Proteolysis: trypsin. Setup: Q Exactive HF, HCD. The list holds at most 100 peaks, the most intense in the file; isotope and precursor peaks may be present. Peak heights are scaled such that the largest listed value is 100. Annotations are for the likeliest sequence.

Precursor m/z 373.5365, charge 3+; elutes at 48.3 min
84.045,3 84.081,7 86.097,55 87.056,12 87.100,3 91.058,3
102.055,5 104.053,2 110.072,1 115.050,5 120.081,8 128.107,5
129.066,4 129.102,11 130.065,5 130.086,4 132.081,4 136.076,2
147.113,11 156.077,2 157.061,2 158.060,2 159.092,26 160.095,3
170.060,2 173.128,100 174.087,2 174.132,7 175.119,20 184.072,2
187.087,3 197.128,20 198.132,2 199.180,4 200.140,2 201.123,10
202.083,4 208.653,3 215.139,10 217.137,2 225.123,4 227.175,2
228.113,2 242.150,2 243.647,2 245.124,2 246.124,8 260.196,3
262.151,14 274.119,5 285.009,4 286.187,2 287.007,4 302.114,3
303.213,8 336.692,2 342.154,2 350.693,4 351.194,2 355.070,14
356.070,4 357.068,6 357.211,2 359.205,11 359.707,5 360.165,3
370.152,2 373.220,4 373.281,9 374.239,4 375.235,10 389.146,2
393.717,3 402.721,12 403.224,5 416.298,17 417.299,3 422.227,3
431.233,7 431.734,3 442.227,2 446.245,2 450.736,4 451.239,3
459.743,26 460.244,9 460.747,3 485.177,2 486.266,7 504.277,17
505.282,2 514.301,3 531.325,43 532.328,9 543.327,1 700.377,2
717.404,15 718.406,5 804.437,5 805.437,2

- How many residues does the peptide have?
  Residues: 10.

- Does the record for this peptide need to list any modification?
  None to report.

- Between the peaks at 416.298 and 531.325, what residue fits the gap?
  Spacing 115.027 -> aspartate (D), residue mass 115.027.

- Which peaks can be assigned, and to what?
  K-NH3 immonium (84.08); L/I immonium (86.10); internal GG-CO (87.06); L/I immonium+i (87.10); internal GG (115.05); W immonium (159.09); W immonium+i (160.10); a2 (173.13); a2+i (174.13); y1 (175.12); internal GGS-H2O (184.07); y3-NH3(2+) (200.14); b2 (201.12); internal GGS (202.08); y3(2+) (208.65); internal SW-CO (246.12); internal SW (274.12); y2-NH3 (286.19); internal WD (302.11); y2 (303.21); y5-NH3(2+) (350.69); y5-NH3(2+)+i (351.19); internal DIK (357.21); y5(2+) (359.21); y5(2+)+i (359.71); internal SWD (389.15); y6-H2O(2+) (393.72); y6(2+) (402.72); y6(2+)+i (403.22); y3 (416.30); y3+i (417.30); y7-H2O(2+) (422.23); y7(2+) (431.23); y7(2+)+i (431.73); y8-H2O(2+) (450.74); y8-H2O(2+)+i (451.24); y8(2+) (459.74); y8(2+)+i (460.24); y8(2+)+2i (460.75); y4-NH3 (514.30); y4 (531.33); y4+i (532.33); y5-NH3 (700.38); y5 (717.40); y5+i (718.41); y6 (804.44); y6+i (805.44)

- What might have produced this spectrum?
  1. SLGGSWDIKR, probability 0.99

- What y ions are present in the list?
  y1, y2, y3, y4, y5, y6, y7 and y8.

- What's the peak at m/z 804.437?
  Peak at m/z 804.437, assigned y6: the last 6 residues (SWDIKR), charge 1+.

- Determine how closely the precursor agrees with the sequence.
  From the calculated m/z, 373.5366, an error of -0.3 ppm follows.

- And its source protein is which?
  Putative RagA protein (PBR_0001, D8DXH1), residues 642 to 651.